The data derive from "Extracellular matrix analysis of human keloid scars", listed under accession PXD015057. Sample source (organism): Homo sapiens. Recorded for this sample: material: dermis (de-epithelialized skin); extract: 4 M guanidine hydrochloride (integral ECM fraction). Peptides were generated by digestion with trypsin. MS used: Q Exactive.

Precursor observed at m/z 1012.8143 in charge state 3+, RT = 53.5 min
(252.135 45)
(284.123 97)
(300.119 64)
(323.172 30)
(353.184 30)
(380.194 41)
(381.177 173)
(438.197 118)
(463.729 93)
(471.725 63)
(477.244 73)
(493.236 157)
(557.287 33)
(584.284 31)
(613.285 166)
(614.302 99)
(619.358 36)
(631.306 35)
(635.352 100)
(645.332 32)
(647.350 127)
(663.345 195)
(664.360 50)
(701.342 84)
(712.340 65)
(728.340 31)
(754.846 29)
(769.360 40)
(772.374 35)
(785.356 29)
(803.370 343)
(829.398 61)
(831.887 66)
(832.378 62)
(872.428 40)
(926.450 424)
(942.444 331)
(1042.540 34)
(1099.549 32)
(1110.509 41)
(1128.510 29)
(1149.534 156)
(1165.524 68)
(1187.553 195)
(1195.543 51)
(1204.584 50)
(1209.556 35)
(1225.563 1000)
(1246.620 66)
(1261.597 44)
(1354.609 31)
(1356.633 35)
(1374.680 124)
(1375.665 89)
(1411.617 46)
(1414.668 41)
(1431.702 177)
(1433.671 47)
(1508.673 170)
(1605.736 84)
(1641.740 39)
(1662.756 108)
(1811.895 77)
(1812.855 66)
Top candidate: GLP[+15.9949]GPPGAPGPQGFQGPPGEPGEP[+15.9949]GASGPMGPR [40%] / GLP[+15.9949]GPPGAPGPQGFQGPPGEP[+15.9949]GEPGASGPMGPR [15%] / GLPGPP[+15.9949]GAPGPQGFQGPPGEPGEP[+15.9949]GASGPMGPR [10%] / GLPGPP[+15.9949]GAPGPQGFQGPPGEP[+15.9949]GEPGASGPMGPR [5%]
The fragments leave the site open.
Measured neutral mass: 3035.421 Da
Labelled peaks (first sequence): internal-GPP at 252.14, internal-PGE at 284.12, internal-GEP[+15.9949] at 300.12, b4-H2O+ at 323.17, internal-PGPQ at 380.19, internal-PPGE at 381.18, internal-PGEPG at 438.20, y10++ at 471.73, internal-PPGAPG at 477.24, y5+ at 557.29, internal-PGPQGF at 584.28, y13++ at 613.29, y6+ at 614.30, a8+ at 635.35, b8-H2O+ at 645.33, b8+ at 663.35, y7+ at 701.34, y16++ at 754.85, y8+ at 772.37, y17++ at 803.37, y9+ at 829.40, y18++ at 831.89, y10+ at 942.44, b12+ at 1042.54, b13+ at 1099.55, y23++ at 1110.51, y12+ at 1128.51, y25++ at 1187.55, y13+ at 1225.56, b14+ at 1246.62, y14+ at 1354.61, b15+ at 1374.68, y15+ at 1411.62, b16-NH3+ at 1414.67, b16+ at 1431.70, y31++ at 1433.67, y16+ at 1508.67, y17+ at 1605.74, y18+ at 1662.76, b20+ at 1811.90